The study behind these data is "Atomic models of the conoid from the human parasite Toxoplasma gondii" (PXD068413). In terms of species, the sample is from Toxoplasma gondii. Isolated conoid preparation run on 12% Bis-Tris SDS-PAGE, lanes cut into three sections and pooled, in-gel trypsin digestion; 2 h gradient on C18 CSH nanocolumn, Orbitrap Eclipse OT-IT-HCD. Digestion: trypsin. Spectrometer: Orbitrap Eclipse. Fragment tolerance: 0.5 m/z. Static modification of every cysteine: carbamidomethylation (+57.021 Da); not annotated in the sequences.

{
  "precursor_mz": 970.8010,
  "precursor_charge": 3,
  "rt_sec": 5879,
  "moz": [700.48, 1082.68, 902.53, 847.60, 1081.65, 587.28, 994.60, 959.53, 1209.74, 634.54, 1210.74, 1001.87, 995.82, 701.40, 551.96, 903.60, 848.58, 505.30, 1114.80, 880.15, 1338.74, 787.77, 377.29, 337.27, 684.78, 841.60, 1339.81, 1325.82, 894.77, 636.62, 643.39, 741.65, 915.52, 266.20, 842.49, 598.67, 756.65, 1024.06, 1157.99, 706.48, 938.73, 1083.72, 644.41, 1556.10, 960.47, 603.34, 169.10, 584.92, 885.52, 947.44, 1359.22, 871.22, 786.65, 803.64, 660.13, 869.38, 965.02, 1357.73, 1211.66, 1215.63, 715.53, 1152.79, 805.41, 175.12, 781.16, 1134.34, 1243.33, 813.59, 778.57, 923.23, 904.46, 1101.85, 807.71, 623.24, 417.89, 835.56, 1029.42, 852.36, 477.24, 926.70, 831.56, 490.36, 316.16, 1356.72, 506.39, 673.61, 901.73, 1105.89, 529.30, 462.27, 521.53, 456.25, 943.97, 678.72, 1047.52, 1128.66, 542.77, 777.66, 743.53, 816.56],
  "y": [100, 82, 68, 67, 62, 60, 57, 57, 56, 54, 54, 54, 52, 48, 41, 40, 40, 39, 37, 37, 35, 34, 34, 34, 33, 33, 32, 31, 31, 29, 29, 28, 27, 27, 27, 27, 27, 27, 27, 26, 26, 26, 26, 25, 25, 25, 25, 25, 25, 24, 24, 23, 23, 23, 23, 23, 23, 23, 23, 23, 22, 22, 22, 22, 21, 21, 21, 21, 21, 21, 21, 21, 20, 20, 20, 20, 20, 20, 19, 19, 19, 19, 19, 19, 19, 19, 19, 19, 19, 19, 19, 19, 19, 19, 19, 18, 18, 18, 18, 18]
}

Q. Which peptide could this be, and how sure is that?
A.
1) LRSDDPFAGPASAASEEGASFFPLLSDR 0.99

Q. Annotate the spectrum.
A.
ion	m/z
y1	175.12
y3	377.29
y4	490.36
b5	587.28
y5	603.34
b13++	643.39
y6	700.48
y6 isotope	701.40
y15++	813.59
b7	831.56
y7	847.60
y7 isotope	848.58
b18++	880.15
b8-NH3	885.52
b8	902.53
b8 isotope	903.60
b19++	915.52
b9	959.53
b9 isotope	960.47
prec-H2O+++	965.02
y8	994.60
y9	1081.65
y10	1152.79
y11	1209.74
y11 isotope	1210.74
y12	1338.74
y12 isotope	1339.81
b14	1356.72

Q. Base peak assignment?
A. The peak at m/z 700.48 comes from y6, that is, the last 6 residues (PLLSDR), charge 1+.